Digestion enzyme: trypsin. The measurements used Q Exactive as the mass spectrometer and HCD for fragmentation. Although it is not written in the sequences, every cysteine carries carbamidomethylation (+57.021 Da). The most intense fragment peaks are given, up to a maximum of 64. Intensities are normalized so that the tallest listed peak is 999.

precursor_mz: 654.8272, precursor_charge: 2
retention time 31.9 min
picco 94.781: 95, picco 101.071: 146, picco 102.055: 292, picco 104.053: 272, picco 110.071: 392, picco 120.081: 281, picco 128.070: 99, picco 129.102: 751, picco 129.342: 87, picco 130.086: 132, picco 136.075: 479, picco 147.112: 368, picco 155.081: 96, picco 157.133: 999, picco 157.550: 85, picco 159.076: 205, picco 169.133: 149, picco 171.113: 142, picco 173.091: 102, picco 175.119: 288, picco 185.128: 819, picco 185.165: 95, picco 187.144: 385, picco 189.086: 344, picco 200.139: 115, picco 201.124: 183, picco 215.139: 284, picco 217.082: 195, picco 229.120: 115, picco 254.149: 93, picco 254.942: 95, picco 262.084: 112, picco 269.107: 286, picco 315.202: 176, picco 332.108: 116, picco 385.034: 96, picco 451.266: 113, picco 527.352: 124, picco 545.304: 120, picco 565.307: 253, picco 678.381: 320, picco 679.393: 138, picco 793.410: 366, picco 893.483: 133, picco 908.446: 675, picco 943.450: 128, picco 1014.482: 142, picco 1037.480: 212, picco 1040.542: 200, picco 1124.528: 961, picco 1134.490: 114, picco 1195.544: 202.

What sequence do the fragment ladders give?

Precursor m/z = 654.8272, charge = 2+, neutral mass = 1307.640 Da.

Stepping through the y ions from the C-terminus, beginning from water plus a proton (19.018):
y 451.266: +432.248 = residues left unassigned
y 565.307: +114.041 = N
y 678.381: +113.074 = L/I
y 793.410: +115.029 = D
y 908.446: +115.036 = D
y 1037.480: +129.034 = E
y 1124.528: +87.048 = S
Step from the last y ion to MH+: 184.12 = a gap, perhaps A + L/I

The b ions, taken from the N-terminus, build up from a proton (1.007):
b2 185.128: +184.121 = a gap, perhaps A + L/I
b 1014.482: +829.354 = residues left unassigned
Spacing between the final b ion and MH+ minus water: 276.15 = a gap, perhaps L/I + Y

Given the precursor mass, the b ion at 1014.482 and the y ion at 451.266 break bonds that are 156.09 apart: R

That gives [184.121 Da]SEDDLNR[276.15 Da]; these steps do not settle the rest. Mass does not tell L from I, so L stands for either.

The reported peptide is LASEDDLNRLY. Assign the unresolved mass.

184.121 = LA (calculated 184.121)
276.15 = LY (calculated 276.147)
Peptide mass: 1307.636 Da (calculated).

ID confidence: 99%
Ions assigned: [(102.055, "immonium E"), (136.075, "immonium Y"), (157.133, "a2"), (159.076, "internal AS"), (185.128, "b2"), (189.086, "internal SE-28"), (201.124, "internal DL-28"), (217.082, "internal SE"), (229.120, "internal DL"), (254.149, "b3-18"), (332.108, "internal SED"), (451.266, "y3"), (565.307, "y4"), (678.381, "y5"), (793.410, "y6"), (908.446, "y7"), (1014.482, "b9"), (1037.480, "y8"), (1124.528, "y9"), (1195.544, "y10")]